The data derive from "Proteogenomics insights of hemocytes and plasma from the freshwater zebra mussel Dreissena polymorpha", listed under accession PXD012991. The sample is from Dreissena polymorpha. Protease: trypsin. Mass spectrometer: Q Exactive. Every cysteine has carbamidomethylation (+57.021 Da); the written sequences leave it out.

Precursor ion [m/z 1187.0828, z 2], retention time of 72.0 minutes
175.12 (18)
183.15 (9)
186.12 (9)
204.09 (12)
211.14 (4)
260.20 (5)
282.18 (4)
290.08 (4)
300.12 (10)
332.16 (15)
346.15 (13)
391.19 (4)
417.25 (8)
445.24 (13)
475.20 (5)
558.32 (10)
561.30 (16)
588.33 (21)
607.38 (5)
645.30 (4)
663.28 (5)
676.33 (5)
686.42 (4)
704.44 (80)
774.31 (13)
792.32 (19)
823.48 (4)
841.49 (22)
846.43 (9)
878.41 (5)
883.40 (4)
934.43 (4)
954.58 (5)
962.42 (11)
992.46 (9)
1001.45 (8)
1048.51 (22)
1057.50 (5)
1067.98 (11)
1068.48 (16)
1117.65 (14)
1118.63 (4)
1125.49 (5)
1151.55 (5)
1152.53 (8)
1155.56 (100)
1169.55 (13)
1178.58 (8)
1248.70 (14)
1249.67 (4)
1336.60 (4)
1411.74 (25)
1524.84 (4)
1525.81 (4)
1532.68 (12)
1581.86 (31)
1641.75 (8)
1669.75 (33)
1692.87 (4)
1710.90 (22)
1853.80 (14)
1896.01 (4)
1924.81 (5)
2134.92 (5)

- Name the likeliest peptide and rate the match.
  STECGKEGLYMYLHPSFLLK (near certain, 99%)

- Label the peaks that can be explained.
  186.12,int(GK)
260.20,y2
290.08,int(EC)
300.12,b3-18
332.16,int(PSF)
346.15,int(CGK)
445.24,int(PSFL)
475.20,int(ECGK)
607.38,y5
663.28,b6
686.42,y6-18
704.44,y6
774.31,b7-18
792.32,b7
823.48,y7-18
841.49,y7
934.43,a9
954.58,y8
962.42,b9
1057.50,b18^2
1117.65,y9
1125.49,b10
1178.58,parent-17^2
1248.70,y10
1411.74,y11
1524.84,y12
1532.68,b13
1581.86,y13
1641.75,a14
1669.75,b14
1692.87,y14-18
1710.90,y14
1853.80,b16
1896.01,y16